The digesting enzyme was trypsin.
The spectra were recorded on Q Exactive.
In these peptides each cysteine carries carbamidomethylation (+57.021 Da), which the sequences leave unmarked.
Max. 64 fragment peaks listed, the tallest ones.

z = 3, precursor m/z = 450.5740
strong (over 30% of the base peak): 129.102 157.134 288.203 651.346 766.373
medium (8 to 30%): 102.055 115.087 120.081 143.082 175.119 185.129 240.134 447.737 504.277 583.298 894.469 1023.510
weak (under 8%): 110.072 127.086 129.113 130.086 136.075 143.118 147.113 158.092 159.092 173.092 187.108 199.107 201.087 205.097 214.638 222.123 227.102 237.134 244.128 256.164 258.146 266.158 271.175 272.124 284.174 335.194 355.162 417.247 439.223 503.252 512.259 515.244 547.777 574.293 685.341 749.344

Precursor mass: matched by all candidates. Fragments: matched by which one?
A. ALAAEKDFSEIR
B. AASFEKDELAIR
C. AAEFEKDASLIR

Option A. Totals of matched b and y ions: 14 for A, 4 for B and 4 for C.

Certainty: 99%
Marked peaks:
mz,ion
102.055,immonium E
115.087,int AA-CO
120.081,immonium F
129.113,immonium R
143.082,int AA
157.134,a2
158.092,y1-NH3
173.092,int AE-CO
175.119,y1
185.129,b2
201.087,int AE
240.134,int EK-H2O
244.128,y4-NH3^2
256.164,b3
258.146,int EK
271.175,y2-NH3
272.124,int AAE
288.203,y2
417.247,y3
439.223,y7-NH3^2
447.737,y7^2
503.252,y8-H2O^2
504.277,y4
512.259,y8^2
547.777,y9^2
574.293,y10-H2O^2
583.298,y10^2
651.346,y5
749.344,y6-NH3
766.373,y6
894.469,y7
1023.510,y8